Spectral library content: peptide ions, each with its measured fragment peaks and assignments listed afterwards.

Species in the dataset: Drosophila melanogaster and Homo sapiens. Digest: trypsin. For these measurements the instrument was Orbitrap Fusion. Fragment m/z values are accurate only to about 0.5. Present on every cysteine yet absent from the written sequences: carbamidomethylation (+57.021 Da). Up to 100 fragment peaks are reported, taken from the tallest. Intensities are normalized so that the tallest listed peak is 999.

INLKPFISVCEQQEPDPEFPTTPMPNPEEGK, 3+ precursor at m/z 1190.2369
129.0 503 y1-H2O
130.1 266
147.0 313 y1
174.9 324
185.1 446
199.1 445
204.0 317 y2
226.1 381
227.1 372
228.1 769 b2
261.2 320
326.2 403
333.1 330 y3
341.1 578 b3
343.2 271
356.0 287
371.3 307
373.1 332
374.1 447
401.0 265
413.2 285
429.2 264
436.0 360
439.2 532
440.1 304
445.1 362
452.2 500
470.0 337
471.9 512
473.3 421
486.3 315
498.9 272
531.8 272
559.2 651 y5
560.1 373
566.1 351
572.2 356
585.9 419
587.3 301
588.1 318
603.1 275
611.3 274
618.0 293
649.3 738
658.7 319
672.4 379
673.2 317 y6
696.5 266
699.2 287
700.3 398
718.4 289
724.4 274
742.5 448
747.5 264
770.3 999 y7
771.2 342 y7 iso1
801.6 301
818.1 301
826.3 412
827.4 540
835.9 933 y15 2+
836.8 339
839.4 612
850.4 422
861.2 278
862.4 336
868.5 277
873.4 469
877.4 320
883.4 341
941.9 442 y17 2+
943.0 500
945.3 354
950.9 427
961.6 291
973.4 266
978.4 261
980.3 641
987.3 514
998.4 932 y9
999.3 732 y9 iso1
1000.3 349
1037.7 437
1042.4 351
1054.1 307
1055.1 502
1058.5 289
1061.6 458
1081.6 266
1099.5 267 y10
1101.5 280
1105.4 321
1107.9 299
1119.8 533
1122.8 383
1137.2 391
1142.0 633
1150.6 283
1157.6 494
1173.4 315
P(correct): 0.99

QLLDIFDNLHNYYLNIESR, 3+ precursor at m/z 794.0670
120.1 283 F immonium
129.0 189
132.1 249
136.0 193 Y immonium
175.1 117 y1
185.1 127
196.1 279 y3 2+
197.1 607
201.1 169
203.1 169
214.2 686 a2
215.1 116
224.2 227
228.1 121
229.1 273
230.1 135
235.1 239
242.1 284 b2
262.1 360 y2
263.0 213
310.1 100
337.2 120 b3-H2O
338.1 202 b3-NH3
342.1 138
355.1 157 b3
377.0 120
391.2 166 y3
425.4 117
448.0 111
452.1 279 b4-H2O
453.1 436
454.2 137
490.1 132
494.0 121
504.2 175 y4
514.2 108
582.4 130
588.2 102
602.3 103
618.2 171 y5
619.2 121
647.0 137
653.4 108
654.8 338 y10 2+
655.9 193
658.0 99
703.0 119
711.9 181
721.3 133
731.3 258 y6
741.2 120
759.4 145
768.5 221 y12 2+
770.2 113
775.3 127
779.6 150
782.6 249
785.0 152
788.3 916 parent-H2O 3+
789.0 137
825.6 132 b13 2+ or y13 2+
826.2 123
827.0 144
831.4 139
836.8 119
866.2 138
878.6 98
890.5 167
894.3 441 y7
895.3 284 y7 iso1
899.6 999 y14 2+
900.4 417
901.4 125
914.0 112
923.2 158
941.3 110
947.4 171
951.4 162
955.8 98
956.5 422
968.5 102
987.8 134
999.2 108
1005.4 233
1009.1 127
1013.7 909 y16 2+
1015.0 218
1015.9 283
1016.8 126
1055.4 155
1057.4 325 y8
1058.5 192 y8 iso1
1060.6 116
1061.5 163
1069.7 347 y17 2+
1070.6 557
1075.2 109
1082.3 100
1171.4 437 y9
1172.5 175 y9 iso1
P(correct): 0.99

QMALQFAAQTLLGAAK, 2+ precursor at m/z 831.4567
120.1 999 F immonium
129.1 388 y1-H2O
130.1 317
136.1 486
147.1 208 y1
157.1 236
159.0 581
166.0 192
173.1 300
175.0 345
183.1 226
185.0 299
187.1 209
200.1 375 y2-H2O
201.1 302
203.1 195
215.1 307
219.1 676
227.2 251
228.1 819
229.1 243
230.1 226
242.0 226 b2-H2O
244.2 184
247.1 433
254.1 263
260.1 306 b2
262.1 315
313.1 239 b3-H2O
316.2 444
325.1 219
326.1 191
327.1 214
331.1 273 b3
334.2 199
341.2 270
342.1 552
343.1 235
346.2 280 y4
410.0 216
416.1 359
427.2 324 b4-NH3
428.1 206
441.3 187 y5-H2O
443.1 231
455.2 341
470.1 183
485.2 202
486.3 215
545.1 229
554.2 253 b5-H2O
589.2 198
646.4 331
649.3 249
652.5 228
668.3 806
669.3 226
673.3 215 y7
691.3 192 a6
754.1 474
799.5 259
801.2 202
804.1 235
815.4 610
822.6 324 parent-H2O 2+
843.1 197
847.2 200
849.1 181
853.1 279
854.6 178
867.3 529
872.5 300 y9
877.4 389
878.3 346
884.1 364
885.2 267
887.2 179
891.3 189
900.5 349
932.6 251
943.5 374 y10
944.4 217 y10 iso1
945.6 183
952.4 372
953.5 185
955.6 178
971.4 274 b9-H2O
980.3 426
981.4 196
982.3 188
990.4 198
1001.2 181
1019.5 249
1031.5 270
1066.1 190
1072.4 229 b10-H2O or y11-H2O
1090.5 375 y11 or b10
1109.4 619
1208.5 494
1218.5 223 y12
P(correct): 0.99